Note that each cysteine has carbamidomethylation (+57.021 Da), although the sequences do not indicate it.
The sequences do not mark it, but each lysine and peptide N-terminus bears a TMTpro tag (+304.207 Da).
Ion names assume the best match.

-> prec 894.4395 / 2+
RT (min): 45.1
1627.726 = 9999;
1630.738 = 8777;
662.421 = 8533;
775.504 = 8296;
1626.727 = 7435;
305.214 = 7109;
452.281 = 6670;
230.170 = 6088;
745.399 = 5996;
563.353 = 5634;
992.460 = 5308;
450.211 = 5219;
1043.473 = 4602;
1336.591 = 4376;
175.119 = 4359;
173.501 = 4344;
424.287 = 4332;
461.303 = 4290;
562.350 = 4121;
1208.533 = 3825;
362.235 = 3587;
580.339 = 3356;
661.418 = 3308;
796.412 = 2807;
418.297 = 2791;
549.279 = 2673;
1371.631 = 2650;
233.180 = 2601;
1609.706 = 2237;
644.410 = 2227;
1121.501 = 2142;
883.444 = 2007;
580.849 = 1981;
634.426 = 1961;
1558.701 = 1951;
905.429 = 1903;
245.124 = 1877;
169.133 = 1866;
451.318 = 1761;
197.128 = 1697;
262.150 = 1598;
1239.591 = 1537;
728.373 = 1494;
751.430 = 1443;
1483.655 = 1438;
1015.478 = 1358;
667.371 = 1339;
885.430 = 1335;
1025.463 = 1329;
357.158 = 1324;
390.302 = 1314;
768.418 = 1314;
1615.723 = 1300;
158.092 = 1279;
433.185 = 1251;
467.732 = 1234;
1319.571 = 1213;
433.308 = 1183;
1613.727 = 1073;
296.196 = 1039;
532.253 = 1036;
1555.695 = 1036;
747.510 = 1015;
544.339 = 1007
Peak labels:
| m/z | ion |
|---|---|
| 175.119 | y1 |
| 262.150 | y2 |
| 450.211 | y4 |
| 549.279 | y5 |
| 745.399 | y7 |
| 905.429 | y8 |
| 992.460 | y9 |
| 1121.501 | y10 |
| 1208.533 | y11 |
| 1336.591 | y12 |
| 452.281 | b1 |
| 580.339 | b2 |
| 667.371 | b3 |
| 796.412 | b4 |
| 883.444 | b5 |
| 1043.473 | b6 |
| 1239.591 | b8 |
| 158.092 | y1-NH3 |
| 245.124 | y2-NH3 |
| 433.185 | y4-NH3 |
| 532.253 | y5-NH3 |
| 728.373 | y7-NH3 |
| 1319.571 | y12-NH3 |
| 1025.463 | b6-H2O |
| 424.287 | a1 |
| 768.418 | a4 |
| 1015.478 | a6 |
| 885.430 | precursor-H2O++ |
| 296.196 | PVV internal |
| 357.158 | CPV internal |
| 305.214 | cleaved tag |
Suggested sequence: FQSESCPVVGMSR (confident)
Chemical formula: C69[13C]7H123N19[15N]2O24S2
Monoisotopic mass: 1786.8667 Da
Precursor mass error: -1.2 ppm
From protein: Kinesin-like protein KIF1A (Kif1a, F1M4A4)
Residues: 930-942
Observed mass: 1786.864 Da

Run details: Sample organism: Rattus norvegicus. Experimental condition: material: whole brain. The proteins were cleaved with trypsin. Which instrument and fragmentation? Orbitrap Fusion and HCD.